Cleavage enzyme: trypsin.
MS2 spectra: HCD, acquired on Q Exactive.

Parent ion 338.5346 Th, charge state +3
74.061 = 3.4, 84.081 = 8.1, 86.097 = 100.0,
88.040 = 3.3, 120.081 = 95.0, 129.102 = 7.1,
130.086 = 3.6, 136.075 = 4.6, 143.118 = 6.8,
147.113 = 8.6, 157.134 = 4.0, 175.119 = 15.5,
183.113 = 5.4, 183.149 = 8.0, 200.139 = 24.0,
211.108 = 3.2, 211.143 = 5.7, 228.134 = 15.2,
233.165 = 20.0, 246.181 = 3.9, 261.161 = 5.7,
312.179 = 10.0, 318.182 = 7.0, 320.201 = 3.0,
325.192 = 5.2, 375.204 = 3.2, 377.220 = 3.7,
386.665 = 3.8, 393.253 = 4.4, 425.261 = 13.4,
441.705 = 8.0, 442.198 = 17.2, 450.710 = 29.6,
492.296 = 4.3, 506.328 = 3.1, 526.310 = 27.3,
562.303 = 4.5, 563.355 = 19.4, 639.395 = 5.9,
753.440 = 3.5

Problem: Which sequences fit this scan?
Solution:
1. FLNITLHR, firm, 99%

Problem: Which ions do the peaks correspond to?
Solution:
- 175.12: y1
- 312.18: y2
- 425.26: y3
- 526.31: y4
- 639.40: y5
- 320.20: y5++
- 753.44: y6
- 377.22: y6++
- 261.16: b2
- 375.20: b3
- 233.17: a2
- 200.14: int LN-CO
- 228.13: int LN
- 74.06: imm T
- 86.10: imm L/I
- 120.08: imm F

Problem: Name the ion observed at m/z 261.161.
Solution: The ion at m/z 261.161 is b2, corresponding to the first 2 residues (FL), charge 1+.

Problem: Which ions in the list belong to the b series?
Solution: b2 and b3.